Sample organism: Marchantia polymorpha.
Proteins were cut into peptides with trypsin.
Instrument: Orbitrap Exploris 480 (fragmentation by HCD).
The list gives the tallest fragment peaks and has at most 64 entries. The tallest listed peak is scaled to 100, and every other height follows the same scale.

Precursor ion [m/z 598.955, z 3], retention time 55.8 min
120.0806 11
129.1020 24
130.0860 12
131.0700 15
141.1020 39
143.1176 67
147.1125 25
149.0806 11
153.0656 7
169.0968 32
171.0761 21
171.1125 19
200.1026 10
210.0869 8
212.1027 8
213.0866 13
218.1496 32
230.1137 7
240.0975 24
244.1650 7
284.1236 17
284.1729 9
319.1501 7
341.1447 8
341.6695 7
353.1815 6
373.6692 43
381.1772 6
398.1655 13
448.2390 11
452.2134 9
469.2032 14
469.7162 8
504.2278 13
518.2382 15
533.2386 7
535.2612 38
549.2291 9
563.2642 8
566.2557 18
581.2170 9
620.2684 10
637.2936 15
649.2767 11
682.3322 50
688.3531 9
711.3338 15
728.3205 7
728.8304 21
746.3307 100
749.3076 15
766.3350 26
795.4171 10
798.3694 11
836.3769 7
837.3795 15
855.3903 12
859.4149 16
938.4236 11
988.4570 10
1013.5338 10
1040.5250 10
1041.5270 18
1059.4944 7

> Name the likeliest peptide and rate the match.
AVPAPDANAELPMSM[+15.9949]HK
How sure: 95%
Next best: AVPAPDANAELPM[+15.9949]SMHK - 5%
Too few site-determining ions to place the modification firmly.

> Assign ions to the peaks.
y1-H2O = 129.10, y1-NH3 = 130.09, a2 = 143.12, y1 = 147.11, b2 = 171.11, int. APD = 284.12, y2 = 284.17, y6-CH4SO++ = 341.67, y6++ = 373.67, int. PAPD = 381.18, int. PDAN = 398.17, int. PAPDA = 452.21, int. PDANA = 469.20, y4 = 518.24, int. PAPDAN = 566.26, y5 = 649.28, y6-CH4SO = 682.33, y6-H2O = 728.32, y13++ = 728.83, y6 = 746.33, y7-CH4SO = 795.42, y7 = 859.41, y8 = 988.46, y9 = 1059.49

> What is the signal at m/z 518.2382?
The identity of the m/z 518.2382 peak is y4: the last 4 residues (SMHK), charge 1+.

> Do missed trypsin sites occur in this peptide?
No.

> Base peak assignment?
The ion y6 gives the peak at m/z 746.3307; it corresponds to the last 6 residues (PMSMHK), charge 1+.

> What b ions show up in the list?
b2.